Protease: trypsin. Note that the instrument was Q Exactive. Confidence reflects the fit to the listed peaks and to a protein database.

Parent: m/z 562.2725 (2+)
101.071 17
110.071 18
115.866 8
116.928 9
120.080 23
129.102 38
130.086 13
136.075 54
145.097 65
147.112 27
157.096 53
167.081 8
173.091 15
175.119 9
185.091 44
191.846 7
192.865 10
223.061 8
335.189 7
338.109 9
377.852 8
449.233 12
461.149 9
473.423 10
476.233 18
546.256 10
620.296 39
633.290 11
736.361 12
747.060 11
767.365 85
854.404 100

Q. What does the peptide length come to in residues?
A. Number of residues: 11.

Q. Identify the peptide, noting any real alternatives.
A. {"TAPSFGNNSTK": 0.99}

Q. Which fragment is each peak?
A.
ion	m/z
imm F	120.080
y1-H2O	129.102
y1-NH3	130.086
a2	145.097
y1	147.112
int. PS-CO	157.096
int. PS-H2O	167.081
b2	173.091
int. PS	185.091
y3	335.189
y4	449.233
y9++	476.233
y5-NH3	546.256
y6	620.296
y7	767.365
y8	854.404

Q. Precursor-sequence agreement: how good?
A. theoretical_mz=562.2726; error=-0.1 ppm.